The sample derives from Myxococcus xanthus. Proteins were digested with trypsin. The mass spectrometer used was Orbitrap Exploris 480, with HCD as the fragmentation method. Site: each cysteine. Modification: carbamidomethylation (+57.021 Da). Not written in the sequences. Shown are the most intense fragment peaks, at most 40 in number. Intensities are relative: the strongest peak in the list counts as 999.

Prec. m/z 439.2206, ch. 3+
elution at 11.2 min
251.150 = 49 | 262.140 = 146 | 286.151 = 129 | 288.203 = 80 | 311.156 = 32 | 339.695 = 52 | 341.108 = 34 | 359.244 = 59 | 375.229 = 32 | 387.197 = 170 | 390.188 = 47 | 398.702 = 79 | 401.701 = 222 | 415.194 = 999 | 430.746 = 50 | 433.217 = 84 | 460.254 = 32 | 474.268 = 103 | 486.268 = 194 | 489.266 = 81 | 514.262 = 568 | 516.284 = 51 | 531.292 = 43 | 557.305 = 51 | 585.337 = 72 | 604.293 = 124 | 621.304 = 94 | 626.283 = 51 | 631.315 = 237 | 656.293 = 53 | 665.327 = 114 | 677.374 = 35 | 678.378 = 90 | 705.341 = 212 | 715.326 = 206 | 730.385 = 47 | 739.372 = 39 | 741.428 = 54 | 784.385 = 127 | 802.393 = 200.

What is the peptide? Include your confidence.
* REEVPTDNLDK (confidence 0.99)

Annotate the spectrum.
y2: 262.140
y4: 489.266
y5: 604.293
y6: 705.341
y7: 802.393
y7(2+): 401.701
b2: 286.151
b3: 415.194
b4: 514.262
y7-H2O: 784.385
a3: 387.197
a4: 486.268
p-H2O(3+): 433.217
internal PTDNLD: 656.293